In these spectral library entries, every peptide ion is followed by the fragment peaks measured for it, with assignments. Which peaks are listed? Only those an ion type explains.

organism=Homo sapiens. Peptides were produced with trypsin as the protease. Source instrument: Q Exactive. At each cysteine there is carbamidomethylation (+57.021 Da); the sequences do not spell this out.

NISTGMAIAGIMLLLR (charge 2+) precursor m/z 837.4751
104.053: 5% (imm. M)
158.092: 4% (y1-NH3)
175.118: 24% (y1)
200.139: 100% (a2)
211.108: 6% (b2-NH3)
242.148: 5% (IAG internal)
260.104: 5% (GMA internal)
288.202: 11% (y2)
297.155: 7% (b3-H2O)
298.138: 5% (b3-NH3)
315.165: 6% (b3)
401.287: 7% (y3)
645.405: 10% (y5)
657.300: 4% (b7-H2O)
658.278: 6% (b7-NH3)
758.491: 6% (y6)
815.515: 42% (y7)
886.549: 56% (y8)
999.634: 37% (y9)
1070.671: 39% (y10)
1201.699: 14% (y11)
1258.734: 17% (y12)
1359.782: 19% (y13)
1446.809: 33% (y14)
Posterior probability: 99%